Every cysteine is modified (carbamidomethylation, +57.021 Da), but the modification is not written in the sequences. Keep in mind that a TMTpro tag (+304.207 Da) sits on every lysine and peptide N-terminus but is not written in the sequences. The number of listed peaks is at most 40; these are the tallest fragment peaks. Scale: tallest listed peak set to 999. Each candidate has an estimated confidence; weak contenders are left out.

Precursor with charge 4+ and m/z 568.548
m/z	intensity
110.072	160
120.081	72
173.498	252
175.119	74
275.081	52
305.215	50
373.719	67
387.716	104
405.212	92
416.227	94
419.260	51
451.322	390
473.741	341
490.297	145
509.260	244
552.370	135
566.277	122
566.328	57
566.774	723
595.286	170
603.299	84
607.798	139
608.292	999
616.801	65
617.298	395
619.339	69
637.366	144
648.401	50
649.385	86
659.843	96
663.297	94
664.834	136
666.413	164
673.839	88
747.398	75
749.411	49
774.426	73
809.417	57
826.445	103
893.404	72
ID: FNAHGDAN(deam)TIVCNTK
ID confidence: probable, 95%
Modified residues: deamidation on N8 | Bonds covered: 13 of 14 | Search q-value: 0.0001 | Species: Mus musculus | Residues the ladder does not order: F1-N2
Peak annotations: 110.072 H immonium | 120.081 F immonium | 275.081 int(CN) | 305.215 whole tag | 387.716 b4++ | 405.212 y4-NH3++ | 416.227 b5++ | 451.322 y1+ | 473.741 b6++ | 509.260 b7++ | 552.370 y2+ | 566.328 b2+ | 566.774 b8++ | 608.292 b9-H2O++ | 617.298 b9++ | 637.366 b3+ | 648.401 y3-H2O+ | 649.385 y3-NH3+ | 664.834 b10-H2O++ | 666.413 y3+ | 673.839 b10++ | 774.426 b4+ | 809.417 y4-NH3+ | 826.445 y4+

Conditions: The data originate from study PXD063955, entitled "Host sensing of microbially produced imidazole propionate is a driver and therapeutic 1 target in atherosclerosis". The biological material was derived from Mus musculus. Digested with trypsin. Acquired on Orbitrap Fusion with HCD.